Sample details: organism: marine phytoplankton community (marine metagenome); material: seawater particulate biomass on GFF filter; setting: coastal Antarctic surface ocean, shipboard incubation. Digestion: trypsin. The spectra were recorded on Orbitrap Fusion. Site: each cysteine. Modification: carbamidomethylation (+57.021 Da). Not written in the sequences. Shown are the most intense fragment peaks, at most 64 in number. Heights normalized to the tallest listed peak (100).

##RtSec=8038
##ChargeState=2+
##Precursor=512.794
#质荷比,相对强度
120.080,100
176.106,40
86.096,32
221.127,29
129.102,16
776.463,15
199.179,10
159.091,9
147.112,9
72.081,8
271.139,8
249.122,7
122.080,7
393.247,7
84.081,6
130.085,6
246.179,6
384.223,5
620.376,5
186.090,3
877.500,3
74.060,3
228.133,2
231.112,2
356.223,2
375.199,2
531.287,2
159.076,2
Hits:
1. FTGVNLFVK: 0.99
Modified residues: none
Intensity explained: 79%
Interpreted peaks: 147.112 y1, 246.179 y2, 393.247 y3, 620.376 y5, 776.463 y7, 877.500 y8, 249.122 b2, 129.102 y1-H2O, 130.085 y1-NH3, 231.112 b2-H2O, 221.127 a2, 159.076 int(TG), 228.133 int(NL), 271.139 int(GVN), 375.199 int(NLF), 384.223 int(GVNL), 72.081 imm V, 74.060 imm T, 84.081 imm K-NH3, 86.096 imm L/I, 120.080 imm F